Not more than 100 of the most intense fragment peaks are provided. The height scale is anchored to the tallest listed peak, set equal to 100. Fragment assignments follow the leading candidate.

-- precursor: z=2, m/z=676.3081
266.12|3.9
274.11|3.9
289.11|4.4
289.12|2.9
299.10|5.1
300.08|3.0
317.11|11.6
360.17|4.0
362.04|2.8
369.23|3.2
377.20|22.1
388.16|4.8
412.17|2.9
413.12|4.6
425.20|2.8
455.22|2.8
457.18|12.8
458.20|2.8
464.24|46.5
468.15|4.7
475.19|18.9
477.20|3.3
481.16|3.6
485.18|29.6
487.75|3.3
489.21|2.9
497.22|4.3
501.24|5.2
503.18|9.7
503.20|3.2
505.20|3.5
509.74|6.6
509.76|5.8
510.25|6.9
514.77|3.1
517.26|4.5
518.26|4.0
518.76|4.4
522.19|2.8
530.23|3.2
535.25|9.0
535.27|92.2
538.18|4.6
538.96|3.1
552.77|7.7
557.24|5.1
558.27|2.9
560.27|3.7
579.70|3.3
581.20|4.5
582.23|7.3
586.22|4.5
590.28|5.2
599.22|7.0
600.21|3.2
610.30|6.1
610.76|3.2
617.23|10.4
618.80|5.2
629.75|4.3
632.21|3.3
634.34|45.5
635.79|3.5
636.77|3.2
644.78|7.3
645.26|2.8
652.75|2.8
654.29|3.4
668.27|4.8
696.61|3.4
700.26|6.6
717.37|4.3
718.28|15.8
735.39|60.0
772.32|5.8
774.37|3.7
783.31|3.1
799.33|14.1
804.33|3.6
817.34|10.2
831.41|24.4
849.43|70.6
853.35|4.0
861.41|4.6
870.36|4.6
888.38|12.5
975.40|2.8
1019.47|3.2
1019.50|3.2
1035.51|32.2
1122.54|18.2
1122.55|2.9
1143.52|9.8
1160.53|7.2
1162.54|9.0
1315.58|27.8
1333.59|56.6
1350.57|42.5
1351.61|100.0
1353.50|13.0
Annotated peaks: 1351.61 (prec); 535.27 (y5); 849.43 (y8); 735.39 (y7); 464.24 (y4); 634.34 (y6); 1035.51 (y9); 485.18 (b5-H2O); 831.41 (y8-H2O); 377.20 (y3); 475.19 (a5); 1122.54 (y10); 718.28 (b7); 799.33 (b8-H2O); 888.38 (b9); 317.11 (b4); 617.23 (b6); 817.34 (b8); 503.18 (b5); 1162.54 (y11-NH3); 552.77 (y10-H2O(2+)); 599.22 (b6-H2O); 510.25 (y9-NH3(2+) isotope); 509.74 (y9-NH3(2+)); 700.26 (b7-H2O); 590.28 (y11(2+)); 618.80 (y12(2+)); 299.10 (b4-H2O); 870.36 (b9-H2O); 517.26 (y5-H2O); 518.76 (y9(2+) isotope); 717.37 (y7-H2O); 518.26 (y9(2+)); 600.21 (b6-NH3); 975.40 (b10)
ID: DGGSWNTVASTEK
Conf.: 99%
Calculated mass: 1350.6052 Da
Matched intensity: 65%
Observed mass: 1350.602 Da

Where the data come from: The sample material stems from Akkermansia muciniphila ATCC BAA-835. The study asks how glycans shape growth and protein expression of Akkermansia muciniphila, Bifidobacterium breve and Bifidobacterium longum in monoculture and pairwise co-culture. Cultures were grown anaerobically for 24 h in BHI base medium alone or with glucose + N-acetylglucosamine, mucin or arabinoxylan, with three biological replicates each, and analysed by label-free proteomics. The sample: strain: ATCC BAA-835; treatment: monoculture; medium: BHI base medium; material: cell pellet; time: 24 h. Peptides were generated by digestion with trypsin. Spectra were acquired on timsTOF Pro.